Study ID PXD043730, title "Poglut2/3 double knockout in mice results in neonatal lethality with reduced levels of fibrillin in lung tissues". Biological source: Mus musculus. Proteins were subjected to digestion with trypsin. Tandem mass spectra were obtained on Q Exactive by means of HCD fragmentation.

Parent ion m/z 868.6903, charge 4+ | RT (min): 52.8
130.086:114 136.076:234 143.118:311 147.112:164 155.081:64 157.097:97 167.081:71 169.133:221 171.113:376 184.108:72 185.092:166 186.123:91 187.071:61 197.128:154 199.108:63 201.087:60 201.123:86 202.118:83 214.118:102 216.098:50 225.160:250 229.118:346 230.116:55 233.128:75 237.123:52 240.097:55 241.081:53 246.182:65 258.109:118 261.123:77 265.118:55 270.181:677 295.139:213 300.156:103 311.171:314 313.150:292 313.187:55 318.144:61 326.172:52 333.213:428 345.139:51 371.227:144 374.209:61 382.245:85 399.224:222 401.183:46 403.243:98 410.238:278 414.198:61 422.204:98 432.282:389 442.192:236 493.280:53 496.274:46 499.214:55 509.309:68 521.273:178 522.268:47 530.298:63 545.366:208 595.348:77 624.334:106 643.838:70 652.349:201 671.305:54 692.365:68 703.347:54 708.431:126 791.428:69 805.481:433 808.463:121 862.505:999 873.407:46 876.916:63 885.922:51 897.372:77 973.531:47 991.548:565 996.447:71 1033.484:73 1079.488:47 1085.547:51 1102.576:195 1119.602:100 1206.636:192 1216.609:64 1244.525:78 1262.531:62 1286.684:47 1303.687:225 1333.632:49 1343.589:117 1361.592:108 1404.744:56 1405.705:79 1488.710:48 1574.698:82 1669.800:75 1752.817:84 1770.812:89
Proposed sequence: GLVEPVNVVDNGDGTHTVTYTPSQEGPYIVSVK [confident, 99%]
PTMs: none
Monoisotopic mass: 3470.7205 Da
Precursor error: +3.3 ppm
Intensity explained: 80%
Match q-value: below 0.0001
From protein: Filamin-B (Flnb, Q80X90)
Residues: 1464-1496
Taxon: Mus musculus
Ions assigned: 130.086 (y1-NH3), 136.076 (immonium Y), 143.118 (a2), 147.112 (y1), 155.081 (internal GP), 157.097 (internal PS-CO), 167.081 (internal PS-H2O), 169.133 (internal PV-CO), 171.113 (b2), 185.092 (internal PS), 186.123 (internal VN-CO), 187.071 (internal EG), 197.128 (internal PV), 199.108 (internal TP), 201.123 (internal TV), 214.118 (internal VN), 216.098 (internal SQ), 229.118 (internal VE), 230.116 (internal QE-CO), 233.128 (internal PY-CO), 237.123 (internal TY-CO), 240.097 (internal QE-H2O), 246.182 (y2), 258.109 (internal QE), 261.123 (internal PY), 265.118 (internal TY), 270.181 (b3), 295.139 (internal PSQ-H2O), 311.171 (internal PVN), 313.150 (internal PSQ), 313.187 (internal VNV), 318.144 (internal GPY), 326.172 (internal VEP), 333.213 (y3), 345.139 (internal SQE), 371.227 (a4), 374.209 (internal PYI), 399.224 (b4), 403.243 (y7²⁺), 410.238 (internal PVNV), 414.198 (internal TPSQ), 432.282 (y4), 442.192 (internal PSQE), 496.274 (b5), 499.214 (internal PSQEG), 509.309 (internal PVNVV), 545.366 (y5), 595.348 (b6), 624.334 (internal PVNVVD), 643.838 (y12-NH3²⁺), 652.349 (y12²⁺), 692.365 (b7-NH3), 708.431 (y6), 791.428 (b8-NH3), 805.481 (y7), 808.463 (b8), 862.505 (y8), 973.531 (y9-H2O), 991.548 (y9), 1102.576 (y10-NH3), 1119.602 (y10), 1206.636 (y11), 1303.687 (y12), 1404.744 (y13)